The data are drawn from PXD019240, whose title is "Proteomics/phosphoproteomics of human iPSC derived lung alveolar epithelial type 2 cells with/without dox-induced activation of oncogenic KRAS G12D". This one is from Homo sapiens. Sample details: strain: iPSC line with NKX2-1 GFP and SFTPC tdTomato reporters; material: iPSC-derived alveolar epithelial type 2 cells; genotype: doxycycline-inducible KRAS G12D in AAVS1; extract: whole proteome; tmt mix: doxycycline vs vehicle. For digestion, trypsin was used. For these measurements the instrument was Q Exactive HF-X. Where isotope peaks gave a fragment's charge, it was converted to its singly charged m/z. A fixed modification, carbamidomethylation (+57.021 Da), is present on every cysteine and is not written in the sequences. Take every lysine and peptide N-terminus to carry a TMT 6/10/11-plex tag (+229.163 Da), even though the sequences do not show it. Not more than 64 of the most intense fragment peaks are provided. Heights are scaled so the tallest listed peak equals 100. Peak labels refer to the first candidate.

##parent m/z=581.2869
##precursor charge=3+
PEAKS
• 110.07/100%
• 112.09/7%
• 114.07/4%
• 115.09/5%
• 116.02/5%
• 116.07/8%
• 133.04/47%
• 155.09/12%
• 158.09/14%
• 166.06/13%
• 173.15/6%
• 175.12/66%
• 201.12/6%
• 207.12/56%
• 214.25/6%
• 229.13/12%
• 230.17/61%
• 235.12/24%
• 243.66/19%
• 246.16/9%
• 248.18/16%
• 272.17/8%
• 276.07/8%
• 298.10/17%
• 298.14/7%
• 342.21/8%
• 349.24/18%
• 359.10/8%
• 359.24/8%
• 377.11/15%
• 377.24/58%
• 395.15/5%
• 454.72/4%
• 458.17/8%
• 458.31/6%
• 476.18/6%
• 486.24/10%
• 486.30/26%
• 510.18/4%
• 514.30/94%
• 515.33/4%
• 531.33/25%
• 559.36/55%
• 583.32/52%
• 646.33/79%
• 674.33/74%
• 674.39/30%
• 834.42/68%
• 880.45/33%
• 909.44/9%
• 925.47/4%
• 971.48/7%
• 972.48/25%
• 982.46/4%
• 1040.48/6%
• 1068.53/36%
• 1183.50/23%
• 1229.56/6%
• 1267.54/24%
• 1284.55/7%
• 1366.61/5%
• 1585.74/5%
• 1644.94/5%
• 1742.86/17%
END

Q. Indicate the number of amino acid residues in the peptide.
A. It has 12 residues.

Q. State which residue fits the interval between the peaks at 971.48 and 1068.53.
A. That is a gap of 97.05, so it matches proline (P) (residue mass 97.05).

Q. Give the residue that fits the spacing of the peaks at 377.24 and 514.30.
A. The residue mass of histidine (H) is 137.06, which matches the gap of 137.06.

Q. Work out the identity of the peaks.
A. 175.12 (y1); 246.16 (y2); 359.24 (y3); 458.31 (y4); 559.36 (y5); 674.39 (y6); 834.42 (y7); 971.48 (y8); 486.24 (y8(2+)); 1068.53 (y9); 377.24 (b1); 514.30 (b2); 674.33 (b3); 454.72 (b5(2+)); 1183.50 (b7); 1284.55 (b8); 158.09 (y1-NH3); 229.13 (y2-NH3); 342.21 (y3-NH3); 349.24 (a1); 486.30 (a2); 646.33 (a3); 201.12 (TV internal); 207.12 (PH-CO internal); 235.12 (PH internal); 276.07 (CD internal); 298.10 (HC internal); 359.10 (CDT-H2O internal); 377.11 (CDT internal); 395.15 (HCP internal); 476.18 (CDTV internal); 510.18 (PHCD internal); 110.07 (Imm-H); 112.09 (Imm-R-NH3); 133.04 (Imm-C(cam)); 230.17 (cleaved tag)

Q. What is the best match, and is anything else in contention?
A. FHCPHCDTVIAR
Confidence in the match: 99%
Not ruled out: none in contention